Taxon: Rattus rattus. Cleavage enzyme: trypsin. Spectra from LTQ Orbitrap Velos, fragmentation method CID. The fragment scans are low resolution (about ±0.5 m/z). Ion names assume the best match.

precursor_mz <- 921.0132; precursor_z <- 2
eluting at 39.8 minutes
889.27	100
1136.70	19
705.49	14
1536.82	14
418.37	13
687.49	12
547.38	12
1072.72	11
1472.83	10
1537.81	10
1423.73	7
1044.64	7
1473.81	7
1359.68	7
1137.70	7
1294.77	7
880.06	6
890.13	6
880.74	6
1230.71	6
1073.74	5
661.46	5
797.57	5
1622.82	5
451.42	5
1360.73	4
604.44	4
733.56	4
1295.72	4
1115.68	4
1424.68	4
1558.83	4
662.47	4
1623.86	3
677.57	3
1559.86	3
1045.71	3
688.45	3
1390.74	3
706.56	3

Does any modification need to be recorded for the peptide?
Yes, record an iTRAQ 8-plex tag on the N-terminus, oxidation on M9 and an iTRAQ 8-plex tag on K11.

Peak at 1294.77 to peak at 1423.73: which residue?
That is a gap of 128.96, so it matches glutamate (E) (residue mass 129.04).

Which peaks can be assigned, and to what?
- y1, 451.42
- y4, 797.57
- y7, 1136.70
- y9, 1294.77
- y10, 1423.73
- b1, 418.37
- b2, 547.38
- b3, 604.44
- b4, 705.49
- b7, 1044.64
- b8, 1115.68
- b10, 1390.74
- b4-H2O, 687.49
- a4, 677.57
- b4 iso1, 706.56
- b7 iso1, 1045.71
- y7 iso1, 1137.70
- y9 iso1, 1295.72
- y10 iso1, 1424.68

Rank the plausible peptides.
(+304.21)-IEGTPLEAM(+15.99)QK(+304.21)
Match confidence: 99%
Not ruled out: none in contention

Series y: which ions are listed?
y1, y4, y7, y9 and y10.

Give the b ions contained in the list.
b1, b2, b3, b4, b7, b8 and b10.